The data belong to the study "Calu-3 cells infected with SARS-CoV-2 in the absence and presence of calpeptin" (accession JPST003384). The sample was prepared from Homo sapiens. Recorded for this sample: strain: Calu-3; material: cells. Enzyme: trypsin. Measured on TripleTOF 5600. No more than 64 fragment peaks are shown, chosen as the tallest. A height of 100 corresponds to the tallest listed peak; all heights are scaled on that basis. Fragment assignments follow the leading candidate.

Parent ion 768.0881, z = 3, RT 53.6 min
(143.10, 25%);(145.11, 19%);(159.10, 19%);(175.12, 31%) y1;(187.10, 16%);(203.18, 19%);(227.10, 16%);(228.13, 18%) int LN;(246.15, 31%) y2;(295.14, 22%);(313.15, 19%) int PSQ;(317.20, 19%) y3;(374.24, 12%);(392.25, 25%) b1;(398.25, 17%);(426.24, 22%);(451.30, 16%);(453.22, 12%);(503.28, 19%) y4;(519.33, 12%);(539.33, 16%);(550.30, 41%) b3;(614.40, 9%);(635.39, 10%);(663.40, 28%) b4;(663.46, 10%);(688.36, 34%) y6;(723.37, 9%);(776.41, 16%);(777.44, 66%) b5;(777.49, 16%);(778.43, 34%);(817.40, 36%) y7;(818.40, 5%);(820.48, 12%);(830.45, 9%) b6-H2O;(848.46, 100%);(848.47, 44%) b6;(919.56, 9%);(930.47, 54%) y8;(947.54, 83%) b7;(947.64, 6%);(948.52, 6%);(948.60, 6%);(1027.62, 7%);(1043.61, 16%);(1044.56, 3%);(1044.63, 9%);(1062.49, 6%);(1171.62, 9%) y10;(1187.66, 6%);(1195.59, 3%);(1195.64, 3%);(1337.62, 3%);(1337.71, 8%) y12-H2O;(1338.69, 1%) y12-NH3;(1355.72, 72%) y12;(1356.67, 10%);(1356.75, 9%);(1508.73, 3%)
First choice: [+304.2054]-STGLNAVPSQILEGQWAAR
Probability correct: 99%
Modifications: an iTRAQ 8-plex tag on the N-terminus | Formula: C94[13C]7H164N29[15N]O31 | Residues the ladder does not order: T2-G3, P8-S9, Q10-I11, G14-Q15